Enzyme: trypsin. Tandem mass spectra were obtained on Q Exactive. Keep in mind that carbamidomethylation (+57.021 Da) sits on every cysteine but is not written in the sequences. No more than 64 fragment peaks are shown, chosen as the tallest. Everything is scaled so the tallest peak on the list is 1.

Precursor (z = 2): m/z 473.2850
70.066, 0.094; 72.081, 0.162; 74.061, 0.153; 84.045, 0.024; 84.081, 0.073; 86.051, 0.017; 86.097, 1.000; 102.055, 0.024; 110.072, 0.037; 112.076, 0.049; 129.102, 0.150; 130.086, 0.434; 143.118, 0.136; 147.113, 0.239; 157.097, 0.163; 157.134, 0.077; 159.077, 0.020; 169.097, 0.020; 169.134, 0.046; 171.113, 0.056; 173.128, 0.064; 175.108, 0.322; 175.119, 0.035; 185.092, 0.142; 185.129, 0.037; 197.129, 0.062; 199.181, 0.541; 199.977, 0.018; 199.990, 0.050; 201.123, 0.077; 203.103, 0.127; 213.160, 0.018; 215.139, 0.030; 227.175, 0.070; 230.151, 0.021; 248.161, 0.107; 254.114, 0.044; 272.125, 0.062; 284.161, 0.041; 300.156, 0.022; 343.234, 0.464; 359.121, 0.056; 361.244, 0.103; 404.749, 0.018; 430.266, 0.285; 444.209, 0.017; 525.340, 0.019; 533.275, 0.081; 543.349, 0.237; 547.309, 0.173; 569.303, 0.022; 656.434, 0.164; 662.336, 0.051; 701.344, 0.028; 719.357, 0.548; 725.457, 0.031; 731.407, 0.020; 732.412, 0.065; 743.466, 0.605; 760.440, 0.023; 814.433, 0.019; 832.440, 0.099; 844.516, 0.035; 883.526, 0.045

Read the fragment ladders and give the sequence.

Neutral mass 944.555 Da (precursor m/z 473.2850, 2+).

y ladder from the C-terminus, baseline water + proton = 19.018:
y1 147.113: +128.095 = K
y3 343.234: +196.121 = tentatively P + V, order unknown
y4 430.266: +87.032 = S
y5 543.349: +113.083 = L/I
y6 656.434: +113.085 = L/I
y7 743.466: +87.032 = S
y8 844.516: +101.050 = T
From the final y ion to the whole peptide (MH+): 101.05 = T

Together the steps give TTSLLS<196.121>K, with each open stretch written as its mass. L = Leu or Ile.

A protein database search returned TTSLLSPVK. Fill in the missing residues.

196.121 Da is PV, whose residues add up to 196.121.
Peptide mass: 944.554 Da (calculated).

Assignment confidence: 0.99
Labelled peaks:
70.066	imm. P
72.081	imm. V
74.061	a1+
84.081	imm. K-NH3
86.097	imm. L/I
129.102	y1-H2O+
130.086	y1-NH3+
147.113	y1+
169.134	internal PV-CO
173.128	internal SL-CO
175.108	a2+
185.092	b2-H2O+
197.129	internal PV
199.181	internal LL-CO
201.123	internal SL
203.103	b2+
227.175	internal LL
272.125	b3-H2O+
284.161	internal SPV
343.234	y3+
430.266	y4+
525.340	y5-H2O+
543.349	y5+
656.434	y6+
725.457	y7-H2O+
743.466	y7+
844.516	y8+